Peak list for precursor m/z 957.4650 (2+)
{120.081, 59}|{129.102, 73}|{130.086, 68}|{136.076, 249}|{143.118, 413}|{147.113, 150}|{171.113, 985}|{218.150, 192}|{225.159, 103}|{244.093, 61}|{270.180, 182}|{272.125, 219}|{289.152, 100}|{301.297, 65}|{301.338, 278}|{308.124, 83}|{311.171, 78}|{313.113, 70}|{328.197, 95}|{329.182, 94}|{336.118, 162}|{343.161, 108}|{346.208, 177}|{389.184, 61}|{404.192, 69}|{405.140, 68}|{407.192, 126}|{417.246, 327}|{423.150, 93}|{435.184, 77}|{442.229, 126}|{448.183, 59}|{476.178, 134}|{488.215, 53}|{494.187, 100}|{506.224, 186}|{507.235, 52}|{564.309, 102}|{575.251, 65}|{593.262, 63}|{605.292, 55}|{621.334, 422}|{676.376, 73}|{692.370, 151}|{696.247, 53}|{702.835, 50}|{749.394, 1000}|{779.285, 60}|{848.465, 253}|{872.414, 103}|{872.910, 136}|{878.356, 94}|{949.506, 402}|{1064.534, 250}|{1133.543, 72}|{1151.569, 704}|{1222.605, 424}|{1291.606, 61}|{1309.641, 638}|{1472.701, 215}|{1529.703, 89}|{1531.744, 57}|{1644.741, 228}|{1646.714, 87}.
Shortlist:
  AVVN(deam)GYSASDTVGAGFAQAK [0.98]
Molecular formula: C83H128N22O30; Mass error: -0.6 ppm; Backbone bonds with an ion: 17 of 19; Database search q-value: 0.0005; From protein: Heat shock 70 kDa protein 12A (Hspa12a, Q8K0U4); Species: Mus musculus; Observed mass: 1912.915 Da; Order taken from the database: A1-V2, N4-G5
Marked peaks:
{120.081, 59} = imm(F)|{129.102, 73} = y(1)-H2O+|{130.086, 68} = y(1)-NH3+|{136.076, 249} = imm(Y)|{143.118, 413} = a(2)+|{147.113, 150} = y(1)+|{171.113, 985} = b(2)+|{218.150, 192} = y(2)+|{225.159, 103} = ?|{244.093, 61} = ?|{270.180, 182} = b(3)+|{272.125, 219} = int VN(deam)G|{289.152, 100} = ?|{301.297, 65} = ?|{301.338, 278} = ?|{308.124, 83} = int GYS|{311.171, 78} = ?|{313.113, 70} = ?|{328.197, 95} = y(3)-H2O+|{329.182, 94} = y(3)-NH3+|{336.118, 162} = int N(deam)GY|{343.161, 108} = ?|{346.208, 177} = y(3)+|{389.184, 61} = ?|{404.192, 69} = int GFAQ|{405.140, 68} = ?|{407.192, 126} = ?|{417.246, 327} = y(4)+|{423.150, 93} = int N(deam)GYS|{435.184, 77} = int VN(deam)GY|{442.229, 126} = b(5)+|{448.183, 59} = ?|{476.178, 134} = ?|{488.215, 53} = ?|{494.187, 100} = ?|{506.224, 186} = ?|{507.235, 52} = ?|{564.309, 102} = y(5)+|{575.251, 65} = ?|{593.262, 63} = ?|{605.292, 55} = b(6)+|{621.334, 422} = y(6)+|{676.376, 73} = ?|{692.370, 151} = y(7)+|{696.247, 53} = ?|{702.835, 50} = ?|{749.394, 1000} = y(8)+|{779.285, 60} = ?|{848.465, 253} = y(9)+|{872.414, 103} = y(18)++|{872.910, 136} = y(18)++ iso1|{878.356, 94} = ?|{949.506, 402} = y(10)+|{1064.534, 250} = y(11)+|{1133.543, 72} = ?|{1151.569, 704} = y(12)+|{1222.605, 424} = y(13)+|{1291.606, 61} = ?|{1309.641, 638} = y(14)+|{1472.701, 215} = y(15)+|{1529.703, 89} = ?|{1531.744, 57} = ?|{1644.741, 228} = y(17)+|{1646.714, 87} = ?.

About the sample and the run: In terms of species, the sample is from Mus musculus. Experimental condition: strain: C57BL/10J; extract: SDS lysate, MED FASP LysC and trypsin digest. The proteins were cleaved with trypsin. Fragment spectra were generated by HCD and measured on Q Exactive HF.